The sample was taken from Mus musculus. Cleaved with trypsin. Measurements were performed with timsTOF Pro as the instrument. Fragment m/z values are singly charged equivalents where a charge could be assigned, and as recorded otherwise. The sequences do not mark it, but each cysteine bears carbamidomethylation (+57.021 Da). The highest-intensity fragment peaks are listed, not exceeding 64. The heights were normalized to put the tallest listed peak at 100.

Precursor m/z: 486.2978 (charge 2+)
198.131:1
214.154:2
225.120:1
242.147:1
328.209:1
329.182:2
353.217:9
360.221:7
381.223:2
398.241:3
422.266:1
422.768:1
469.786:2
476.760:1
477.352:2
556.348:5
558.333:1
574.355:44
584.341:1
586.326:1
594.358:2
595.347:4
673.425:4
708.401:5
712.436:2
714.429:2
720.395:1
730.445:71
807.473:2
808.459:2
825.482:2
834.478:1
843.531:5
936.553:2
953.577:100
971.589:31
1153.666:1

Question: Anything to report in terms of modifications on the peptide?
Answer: Yes (hydroxyisobutyrylation on K5).

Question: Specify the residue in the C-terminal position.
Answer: Lysine, written K.

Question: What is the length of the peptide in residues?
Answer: A total of 8 residues.

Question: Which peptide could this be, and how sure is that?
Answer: QIGVK[hydroxyisobutyryl]NVK (0.90)

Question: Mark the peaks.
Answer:
m/z 360.221: y3+
m/z 574.355: y4+
m/z 673.425: y5+
m/z 730.445: y6+
m/z 843.531: y7+
m/z 422.266: y7++
m/z 242.147: b2+
m/z 398.241: b4+
m/z 825.482: b7+
m/z 556.348: y4-H2O+
m/z 225.120: b2-NH3+
m/z 594.358: b5-H2O+
m/z 595.347: b5-NH3+
m/z 708.401: b6-H2O+
m/z 807.473: b7-H2O+
m/z 808.459: b7-NH3+
m/z 214.154: a2+
m/z 971.589: precursor+
m/z 329.182: int. K[hydroxyisobutyryl]N
m/z 422.768: y7++ iso1